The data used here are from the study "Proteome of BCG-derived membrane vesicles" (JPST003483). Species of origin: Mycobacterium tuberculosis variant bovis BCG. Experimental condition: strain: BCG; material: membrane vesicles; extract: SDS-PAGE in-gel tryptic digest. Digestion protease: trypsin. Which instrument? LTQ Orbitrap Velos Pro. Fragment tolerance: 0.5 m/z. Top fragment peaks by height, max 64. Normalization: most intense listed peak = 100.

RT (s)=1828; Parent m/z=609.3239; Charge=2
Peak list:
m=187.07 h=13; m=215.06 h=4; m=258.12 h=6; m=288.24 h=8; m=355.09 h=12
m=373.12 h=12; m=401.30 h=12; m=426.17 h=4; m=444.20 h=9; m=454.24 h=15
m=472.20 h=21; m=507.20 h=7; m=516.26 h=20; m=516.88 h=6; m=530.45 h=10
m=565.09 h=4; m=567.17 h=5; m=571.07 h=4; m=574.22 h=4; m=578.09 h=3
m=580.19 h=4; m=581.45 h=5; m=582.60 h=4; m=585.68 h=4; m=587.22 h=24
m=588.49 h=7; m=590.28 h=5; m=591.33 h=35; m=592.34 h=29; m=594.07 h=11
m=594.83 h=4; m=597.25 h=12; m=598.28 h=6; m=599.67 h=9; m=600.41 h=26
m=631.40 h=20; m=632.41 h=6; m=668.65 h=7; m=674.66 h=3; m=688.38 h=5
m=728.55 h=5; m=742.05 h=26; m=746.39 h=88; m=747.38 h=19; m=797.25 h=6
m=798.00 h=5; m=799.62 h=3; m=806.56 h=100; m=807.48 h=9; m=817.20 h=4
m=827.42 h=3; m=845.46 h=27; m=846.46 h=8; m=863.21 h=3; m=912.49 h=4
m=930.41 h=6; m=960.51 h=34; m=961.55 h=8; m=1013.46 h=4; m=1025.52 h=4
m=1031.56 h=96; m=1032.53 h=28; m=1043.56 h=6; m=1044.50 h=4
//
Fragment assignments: 288.24 = y(2) | 401.30 = y(3) | 530.45 = y(4) | 631.40 = y(5) | 746.39 = y(6) | 845.46 = y(7) | 960.51 = y(8) | 1031.56 = y(9) | 516.26 = y(9)^2 | 187.07 = b(2) | 258.12 = b(3) | 373.12 = b(4) | 472.20 = b(5) | 587.22 = b(6) | 688.38 = b(7) | 817.20 = b(8) | 930.41 = b(9) | 1043.56 = b(10) | 827.42 = y(7)-H2O | 1013.46 = y(9)-H2O | 355.09 = b(4)-H2O | 454.24 = b(5)-H2O | 912.49 = b(9)-H2O | 1025.52 = b(10)-H2O | 444.20 = a(5) | 600.41 = parent-H2O^2 | 632.41 = y(5) isotope | 747.38 = y(6) isotope | 846.46 = y(7) isotope | 961.55 = y(8) isotope | 1032.53 = y(9) isotope | 1044.50 = b(10) isotope
Match: SVADVDTELLR
Estimated confidence: 99%
Next best: none found
PTMs: none | Error: +2.7 ppm | Matched intensity: 62% | Bond coverage: 9 of 10 | Protein: Glutamine-dependent NAD(+) synthetase (nadE, P9WJJ3) | Location: 270-280 | Species: Mycobacterium tuberculosis | Precursor neutral mass: 1216.633 Da